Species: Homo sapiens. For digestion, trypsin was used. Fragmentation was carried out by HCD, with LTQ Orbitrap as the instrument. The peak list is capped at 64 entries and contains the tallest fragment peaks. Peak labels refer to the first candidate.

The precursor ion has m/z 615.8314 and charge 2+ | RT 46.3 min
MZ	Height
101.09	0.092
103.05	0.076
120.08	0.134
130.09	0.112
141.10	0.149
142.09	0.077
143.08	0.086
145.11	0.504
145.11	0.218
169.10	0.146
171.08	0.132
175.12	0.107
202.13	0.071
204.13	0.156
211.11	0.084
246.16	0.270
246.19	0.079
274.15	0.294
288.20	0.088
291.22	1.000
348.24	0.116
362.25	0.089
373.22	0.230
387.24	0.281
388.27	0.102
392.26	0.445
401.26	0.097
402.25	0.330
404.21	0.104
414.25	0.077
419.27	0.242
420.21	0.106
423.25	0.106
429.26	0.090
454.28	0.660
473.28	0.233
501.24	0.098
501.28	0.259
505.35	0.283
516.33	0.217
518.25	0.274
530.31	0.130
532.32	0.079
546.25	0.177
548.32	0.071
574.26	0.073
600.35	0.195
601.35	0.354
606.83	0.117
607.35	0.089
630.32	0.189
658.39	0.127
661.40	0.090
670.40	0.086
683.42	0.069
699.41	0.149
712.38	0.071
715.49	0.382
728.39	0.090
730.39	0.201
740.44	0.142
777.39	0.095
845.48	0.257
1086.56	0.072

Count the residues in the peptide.
7 amino acid residues.

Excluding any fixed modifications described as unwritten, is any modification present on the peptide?
Yes, report an iTRAQ 4-plex tag on the N-terminus and an iTRAQ 4-plex tag on K7.

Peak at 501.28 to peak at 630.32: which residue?
It works out to 129.04, which fits glutamate (E) (residue mass 129.04).

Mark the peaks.
Imm-F 120.08, cleaved tag 145.11, a1 246.16, b1 274.15, y1 291.22, b2 373.22, y2 454.28, a3 473.28, b3 501.28, y3 601.35, precursor-H2O++ 606.83, b4 630.32, y4-H2O 712.38, y4 730.39, b5 777.39

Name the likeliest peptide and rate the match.
(+144.10)-EVQEFYK(+144.10) (prob. 99%)

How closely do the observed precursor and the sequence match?
Theory gives m/z 615.8341; the error is then -4.3 ppm.